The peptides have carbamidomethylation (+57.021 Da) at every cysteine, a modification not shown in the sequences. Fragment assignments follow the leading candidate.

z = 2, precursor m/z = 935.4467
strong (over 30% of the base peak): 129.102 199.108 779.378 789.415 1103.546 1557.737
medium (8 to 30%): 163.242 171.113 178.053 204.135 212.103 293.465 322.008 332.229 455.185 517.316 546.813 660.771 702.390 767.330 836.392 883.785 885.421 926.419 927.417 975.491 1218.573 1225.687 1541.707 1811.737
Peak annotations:
779.378  y(14)++
199.108  b(2)
129.102  y(1)-H2O
789.415  y(8)
1103.546  y(10)
1557.737  y(14)
702.390  y(7)
332.229  y(3)
212.103  internal-PN
171.113  a(2)
204.135  y(2)
836.392  y(15)++
767.330  b(7)
1218.573  y(11)
975.491  y(9)
517.316  y(5)
455.185  internal-PNQD
Peptide call: TPNPNQDQWSGQNAKGK
Confidence: firm
Also possible: none
PTMs: none; Elemental formula: C78H120N26O28; Error: +1.2 ppm; Share of listed intensity explained: 76%

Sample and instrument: Origin (species): Homo sapiens. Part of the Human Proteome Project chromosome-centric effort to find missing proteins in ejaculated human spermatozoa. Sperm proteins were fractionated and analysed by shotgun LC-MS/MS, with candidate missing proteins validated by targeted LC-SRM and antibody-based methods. Sample conditions: material: ejaculated spermatozoa. Fragmentation = HCD.